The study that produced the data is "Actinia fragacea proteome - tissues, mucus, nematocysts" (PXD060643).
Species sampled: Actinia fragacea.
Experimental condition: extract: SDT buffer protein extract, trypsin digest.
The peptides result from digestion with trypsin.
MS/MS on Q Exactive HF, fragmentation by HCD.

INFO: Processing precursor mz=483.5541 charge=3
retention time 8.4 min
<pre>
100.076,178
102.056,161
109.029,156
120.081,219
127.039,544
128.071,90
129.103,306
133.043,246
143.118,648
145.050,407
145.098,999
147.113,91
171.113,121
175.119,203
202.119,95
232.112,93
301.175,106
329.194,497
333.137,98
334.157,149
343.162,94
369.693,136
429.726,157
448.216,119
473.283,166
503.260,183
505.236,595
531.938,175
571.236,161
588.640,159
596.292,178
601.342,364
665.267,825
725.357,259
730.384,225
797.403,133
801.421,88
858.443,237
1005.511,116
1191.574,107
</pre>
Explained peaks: y1 = 175.119; y4 = 448.216; y5 = 505.236; y6 = 665.267; y6^2 = 333.137; b6^2 = 343.162; b5-NH3 = 571.236; b6-H2O^2 = 334.157; immonium E = 102.056; immonium C(cam) = 133.043
Best match: QDKESPVC(+57.02)GGSER (90%)
Mods: carbamidomethylation on C8; Elemental formula: C56H93N19O24S; Monoisotopic mass: 1447.6362 Da; Mass error: +3.0 ppm; Matched intensity: 27%; Bonds covered: 5 of 12; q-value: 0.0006; From protein: Integrin beta (LOC116295643, A0A6P8I3A9)